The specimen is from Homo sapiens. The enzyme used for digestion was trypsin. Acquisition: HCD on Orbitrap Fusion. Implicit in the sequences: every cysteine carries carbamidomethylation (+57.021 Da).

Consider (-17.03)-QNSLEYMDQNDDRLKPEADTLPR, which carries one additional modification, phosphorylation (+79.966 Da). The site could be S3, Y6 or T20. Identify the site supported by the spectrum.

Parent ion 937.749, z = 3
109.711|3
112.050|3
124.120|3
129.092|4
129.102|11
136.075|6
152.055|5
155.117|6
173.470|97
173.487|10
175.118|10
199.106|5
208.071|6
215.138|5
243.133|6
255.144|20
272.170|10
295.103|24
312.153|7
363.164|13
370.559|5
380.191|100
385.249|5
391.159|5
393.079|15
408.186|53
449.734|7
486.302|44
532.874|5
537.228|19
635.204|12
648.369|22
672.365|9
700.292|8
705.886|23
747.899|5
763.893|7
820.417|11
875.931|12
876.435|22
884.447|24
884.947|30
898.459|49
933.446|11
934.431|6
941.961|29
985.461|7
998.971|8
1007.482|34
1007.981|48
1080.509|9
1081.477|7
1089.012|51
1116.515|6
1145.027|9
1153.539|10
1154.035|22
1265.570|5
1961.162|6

The modification resides on S3; written in full, (-17.03)-QNS(+79.97)LEYMDQNDDRLKPEADTLPR. Supporting ion data: b3 at 393.079, b5 at 635.204 and y18(2+) at 1089.012. Fit: S3, not Y6. y4 at 486.302, y8 at 898.459 and y18(2+) at 1089.012 can be explained by S3 but not by T20.

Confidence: very high, 99%
Interpreted peaks:
136.08 imm. Y
175.12 y1
208.07 b2-H2O
215.14 int. TL
243.13 int. LE
255.14 y2-NH3
272.17 y2
295.10 b3-H3PO4
385.25 y3
393.08 b3
408.19 b4-H3PO4
449.73 y8(2+)
486.30 y4
537.23 b5-H3PO4
635.20 b5
648.37 y11(2+)
672.37 y6
700.29 b6-H3PO4
705.89 y12(2+)
820.42 y14(2+)
875.93 y15-NH3(2+)
876.44 y15-NH3(2+) isotope
884.45 y15(2+)
884.95 y15(2+) isotope
898.46 y8
933.45 y16-NH3(2+)
941.96 y16(2+)
998.97 y17-NH3(2+)
1007.48 y17(2+)
1007.98 y17(2+) isotope
1080.51 y18-NH3(2+)
1089.01 y18(2+)
1145.03 y19-NH3(2+)
1153.54 y19(2+)
1154.04 y19(2+) isotope